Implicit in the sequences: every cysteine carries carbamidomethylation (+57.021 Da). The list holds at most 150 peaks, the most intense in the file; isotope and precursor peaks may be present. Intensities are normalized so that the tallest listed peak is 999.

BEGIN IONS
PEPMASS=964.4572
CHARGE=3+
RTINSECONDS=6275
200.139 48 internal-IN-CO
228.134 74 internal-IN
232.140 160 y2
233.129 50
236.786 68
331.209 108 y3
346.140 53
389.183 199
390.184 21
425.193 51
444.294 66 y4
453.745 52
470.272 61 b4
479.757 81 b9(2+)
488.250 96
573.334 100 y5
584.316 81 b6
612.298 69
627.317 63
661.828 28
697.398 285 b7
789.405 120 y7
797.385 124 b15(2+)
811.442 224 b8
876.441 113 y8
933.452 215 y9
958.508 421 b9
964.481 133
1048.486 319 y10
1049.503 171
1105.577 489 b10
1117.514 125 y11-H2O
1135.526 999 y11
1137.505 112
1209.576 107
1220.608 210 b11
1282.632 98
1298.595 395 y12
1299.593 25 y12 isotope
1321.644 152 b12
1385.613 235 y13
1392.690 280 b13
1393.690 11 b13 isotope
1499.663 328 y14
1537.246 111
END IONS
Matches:
1) RALEGGINFFDTANSYSDGSSEEIVGR: high
Chemical formula: C123H187N35O46 | Error: +4.4 ppm | Precursor neutral mass: 2890.350 Da | Residues whose order the peaks leave open: R1-E4, S21-E22, G26-R27

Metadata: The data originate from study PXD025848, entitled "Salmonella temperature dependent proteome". Species sampled: Salmonella enterica subsp. enterica serovar Typhimurium str. 14028S. Experimental condition: strain: 14028s (NCTC 12023); genotype: wild type; material: whole cell lysate; treatment: growth temperature 20 °C; medium: LB medium. Enzyme used for proteolysis: trypsin. Instrument used: Q Exactive.